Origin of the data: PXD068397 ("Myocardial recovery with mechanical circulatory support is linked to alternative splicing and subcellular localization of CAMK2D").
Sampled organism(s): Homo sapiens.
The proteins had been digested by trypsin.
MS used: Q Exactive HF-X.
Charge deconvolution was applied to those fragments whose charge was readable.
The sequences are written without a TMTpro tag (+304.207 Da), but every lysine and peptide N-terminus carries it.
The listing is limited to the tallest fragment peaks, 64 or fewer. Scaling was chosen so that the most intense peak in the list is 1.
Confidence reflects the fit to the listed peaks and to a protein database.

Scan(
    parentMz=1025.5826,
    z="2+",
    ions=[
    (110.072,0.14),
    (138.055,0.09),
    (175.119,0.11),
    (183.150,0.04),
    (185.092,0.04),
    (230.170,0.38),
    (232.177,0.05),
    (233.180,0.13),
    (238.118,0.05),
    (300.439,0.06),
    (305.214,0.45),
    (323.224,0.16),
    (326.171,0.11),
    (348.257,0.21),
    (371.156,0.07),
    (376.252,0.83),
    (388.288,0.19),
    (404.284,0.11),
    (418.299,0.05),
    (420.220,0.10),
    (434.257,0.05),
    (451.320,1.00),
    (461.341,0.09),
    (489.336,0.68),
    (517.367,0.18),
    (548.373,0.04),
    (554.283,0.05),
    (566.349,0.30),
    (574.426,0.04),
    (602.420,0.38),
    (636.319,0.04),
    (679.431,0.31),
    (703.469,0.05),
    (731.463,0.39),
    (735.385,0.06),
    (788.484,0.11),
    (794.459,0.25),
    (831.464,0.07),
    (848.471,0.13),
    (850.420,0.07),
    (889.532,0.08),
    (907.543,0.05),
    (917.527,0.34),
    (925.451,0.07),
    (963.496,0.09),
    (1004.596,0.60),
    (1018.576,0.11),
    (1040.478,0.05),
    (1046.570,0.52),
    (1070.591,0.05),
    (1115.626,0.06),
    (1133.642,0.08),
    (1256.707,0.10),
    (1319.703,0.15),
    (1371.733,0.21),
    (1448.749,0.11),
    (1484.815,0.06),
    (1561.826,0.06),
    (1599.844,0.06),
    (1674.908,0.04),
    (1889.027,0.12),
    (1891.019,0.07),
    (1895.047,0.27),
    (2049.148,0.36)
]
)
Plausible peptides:
  AILEGEEPIDIDK, probability 99%
Modifications: only the fixed ones | Elemental formula: C79[13C]14H154N16[15N]4O30 | Calculated monoisotopic mass: 2049.1491 Da | Explained intensity: 69% | Backbone bonds with an ion: 12 of 12 | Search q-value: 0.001 | From protein: NudC domain-containing protein 3 (NUDCD3, Q8IVD9) | Position in protein: 275-287 | Taxon: Homo sapiens | Measured neutral mass: 2049.151 Da | Peptide ends: one end was not made by the enzyme
Interpreted peaks:
* 305.214 = tag ion
* 326.171 = PID internal
* 348.257 = a(1)
* 376.252 = b(1)
* 451.320 = y(1)
* 461.341 = a(2)
* 489.336 = b(2)
* 554.283 = PIDID internal
* 566.349 = y(2)
* 574.426 = a(3)
* 602.420 = b(3)
* 679.431 = y(3)
* 703.469 = a(4)
* 731.463 = b(4)
* 788.484 = b(5)
* 794.459 = y(4)
* 889.532 = y(5)-H2O
* 907.543 = y(5)
* 917.527 = b(6)
* 1004.596 = y(6)
* 1018.576 = a(7)
* 1046.570 = b(7)
* 1115.626 = y(7)-H2O
* 1133.642 = y(7)
* 1256.707 = b(9)
* 1319.703 = y(9)
* 1371.733 = b(10)
* 1448.749 = y(10)
* 1484.815 = b(11)
* 1561.826 = y(11)
* 1599.844 = b(12)
* 1674.908 = y(12)